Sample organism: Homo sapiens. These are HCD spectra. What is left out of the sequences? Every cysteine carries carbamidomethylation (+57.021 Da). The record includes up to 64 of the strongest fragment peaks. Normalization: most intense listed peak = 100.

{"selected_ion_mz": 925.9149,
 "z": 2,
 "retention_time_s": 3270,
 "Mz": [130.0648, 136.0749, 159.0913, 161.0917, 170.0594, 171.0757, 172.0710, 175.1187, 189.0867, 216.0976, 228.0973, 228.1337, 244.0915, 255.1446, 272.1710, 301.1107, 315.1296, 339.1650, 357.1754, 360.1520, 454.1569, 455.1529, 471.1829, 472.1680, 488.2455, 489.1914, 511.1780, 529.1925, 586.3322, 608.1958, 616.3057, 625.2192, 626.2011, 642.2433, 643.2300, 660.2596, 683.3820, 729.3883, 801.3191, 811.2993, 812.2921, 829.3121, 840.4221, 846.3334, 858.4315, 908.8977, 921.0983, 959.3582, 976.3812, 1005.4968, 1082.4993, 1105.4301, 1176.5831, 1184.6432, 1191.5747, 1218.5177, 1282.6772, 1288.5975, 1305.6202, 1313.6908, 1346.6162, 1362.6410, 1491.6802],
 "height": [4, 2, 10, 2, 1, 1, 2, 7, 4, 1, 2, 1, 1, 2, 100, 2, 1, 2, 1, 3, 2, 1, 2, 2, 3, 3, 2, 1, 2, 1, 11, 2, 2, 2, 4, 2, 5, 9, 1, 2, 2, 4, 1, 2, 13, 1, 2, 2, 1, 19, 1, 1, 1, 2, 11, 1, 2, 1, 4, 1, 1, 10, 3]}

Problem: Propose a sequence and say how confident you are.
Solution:
  TSGNEGNWFEIQTDPR, near certain

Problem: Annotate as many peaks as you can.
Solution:
159.0913,imm W
161.0917,a2
171.0757,b2-H2O
172.0710,internal GN
175.1187,y1
189.0867,b2
216.0976,internal NE-CO
228.0973,b3-H2O
244.0915,internal NE
255.1446,y2-NH3
272.1710,y2
360.1520,b4
471.1829,b5-H2O
472.1680,b5-NH3
488.2455,y4
489.1914,b5
529.1925,b6-NH3
616.3057,y5
642.2433,b7-H2O
643.2300,b7-NH3
660.2596,b7
729.3883,y6
829.3121,b8-NH3
840.4221,y7-H2O
846.3334,b8
858.4315,y7
976.3812,b9-NH3
1005.4968,y8
1105.4301,b10-NH3
1191.5747,y9
1288.5975,y10-NH3
1305.6202,y10
1362.6410,y11
1491.6802,y12